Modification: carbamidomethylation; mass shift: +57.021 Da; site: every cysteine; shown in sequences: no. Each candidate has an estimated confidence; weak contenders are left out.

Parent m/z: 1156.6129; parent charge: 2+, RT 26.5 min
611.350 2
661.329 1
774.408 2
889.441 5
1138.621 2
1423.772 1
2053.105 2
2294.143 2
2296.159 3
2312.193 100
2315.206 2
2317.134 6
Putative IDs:
1. LGAGAAGLYDPSTPLGPLPYPER (prob. 0.60)
Neutral mass: 2311.211 Da
Peak annotations: 611.350 b8, 661.329 y5, 774.408 b9, 889.441 b10, 1138.621 y10, 2312.193 precursor

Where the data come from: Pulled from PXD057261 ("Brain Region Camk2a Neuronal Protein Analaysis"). The specimen is from Mus musculus. The sample: extract: BONCAT-labelled protein enrichment (DBCO beads). The digesting enzyme was trypsin. Data were collected on timsTOF Pro.